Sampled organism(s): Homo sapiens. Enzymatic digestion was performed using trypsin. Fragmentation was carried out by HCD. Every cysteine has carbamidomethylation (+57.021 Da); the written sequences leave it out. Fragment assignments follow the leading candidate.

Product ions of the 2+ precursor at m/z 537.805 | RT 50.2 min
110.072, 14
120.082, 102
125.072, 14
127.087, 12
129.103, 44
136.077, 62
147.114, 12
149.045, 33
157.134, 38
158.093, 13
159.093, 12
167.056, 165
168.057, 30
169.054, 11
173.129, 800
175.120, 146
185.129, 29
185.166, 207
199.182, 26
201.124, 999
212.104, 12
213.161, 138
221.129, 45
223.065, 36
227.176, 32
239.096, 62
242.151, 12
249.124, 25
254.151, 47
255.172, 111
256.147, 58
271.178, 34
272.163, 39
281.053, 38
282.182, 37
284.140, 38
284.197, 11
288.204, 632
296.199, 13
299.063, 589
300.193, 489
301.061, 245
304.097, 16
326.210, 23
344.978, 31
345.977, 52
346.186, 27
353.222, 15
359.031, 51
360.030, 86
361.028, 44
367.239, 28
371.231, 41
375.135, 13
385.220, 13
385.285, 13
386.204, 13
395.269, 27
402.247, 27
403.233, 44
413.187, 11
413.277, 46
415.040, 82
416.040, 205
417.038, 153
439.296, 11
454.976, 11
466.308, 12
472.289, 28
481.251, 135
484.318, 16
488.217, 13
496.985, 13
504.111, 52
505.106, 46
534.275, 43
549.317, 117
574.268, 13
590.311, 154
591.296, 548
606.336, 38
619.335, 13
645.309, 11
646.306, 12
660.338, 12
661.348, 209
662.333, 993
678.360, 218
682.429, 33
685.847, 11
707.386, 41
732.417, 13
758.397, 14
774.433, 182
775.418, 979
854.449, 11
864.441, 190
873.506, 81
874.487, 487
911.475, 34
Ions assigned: 175.120 = y1; 288.204 = y2; 403.233 = y3; 534.275 = y4; 591.296 = y5; 662.333 = y6; 775.418 = y7; 874.487 = y8; 201.124 = b2; 300.193 = b3; 413.277 = b4; 484.318 = b5; 158.093 = y1-17; 271.178 = y2-17; 385.220 = y3-18; 386.204 = y3-17; 574.268 = y5-17; 645.309 = y6-17; 758.397 = y7-17; 282.182 = b3-18; 395.269 = b4-18; 466.308 = b5-18; 173.129 = a2; 385.285 = a4; 157.134 = internal LA-28; 185.129 = internal LA; 185.166 = internal LV-28; 213.161 = internal LV; 242.151 = internal LAG; 284.197 = internal VLA; 304.097 = internal GMN[Deamidated]; 375.135 = internal AGMN[Deamidated]
Best match: SLVLAGMN[Deamidated]LR (confidence 99%)
Mods: deamidation on N8
Theoretical neutral mass: 1073.5903 Da
Share of listed intensity explained: 61%
Cleavages seen: 8 of 9
Taxon: Homo sapiens
Observed mass: 1073.595 Da
Order taken from the database: S1-L2